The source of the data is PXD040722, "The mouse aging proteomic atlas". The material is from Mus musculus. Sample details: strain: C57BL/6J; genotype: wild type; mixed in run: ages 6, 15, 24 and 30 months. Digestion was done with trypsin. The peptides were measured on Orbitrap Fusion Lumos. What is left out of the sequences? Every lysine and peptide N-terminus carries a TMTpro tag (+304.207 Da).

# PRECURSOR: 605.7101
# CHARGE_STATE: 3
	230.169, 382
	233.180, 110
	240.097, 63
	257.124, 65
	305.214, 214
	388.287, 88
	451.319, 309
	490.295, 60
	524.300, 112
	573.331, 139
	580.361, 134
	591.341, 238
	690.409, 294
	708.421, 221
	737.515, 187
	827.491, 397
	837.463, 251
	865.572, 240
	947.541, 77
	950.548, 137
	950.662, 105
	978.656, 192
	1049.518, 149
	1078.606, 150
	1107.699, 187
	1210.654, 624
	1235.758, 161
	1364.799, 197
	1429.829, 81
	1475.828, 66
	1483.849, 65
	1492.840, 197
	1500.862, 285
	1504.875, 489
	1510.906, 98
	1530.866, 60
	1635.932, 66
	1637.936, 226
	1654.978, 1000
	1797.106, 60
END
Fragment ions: y1 +K at 451.319, y2 +E at 580.361, y3 +Q at 708.421, y4 +E at 837.463, y5 +I at 950.548, y6 +Q at 1078.606, b1 +K at 737.515, b2 +Q at 865.572, b3 +I at 978.656, b4 +E at 1107.699, b5 +Q at 1235.758, b6 +E at 1364.799, y3-H2O at 690.409, a3 at 950.662, intact tag at 305.214
Best hit: KQIEQEK, high
Modifications: only the fixed ones
Calculated mass: 1814.1083 Da
Mass error: +0.1 ppm
Backbone bonds with an ion: 6 of 6
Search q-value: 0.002
From protein: Myosin-1 (Myh1, Q5SX40)
Location: 1538-1544
Organism: Mus musculus
Order not shown by the fragments: none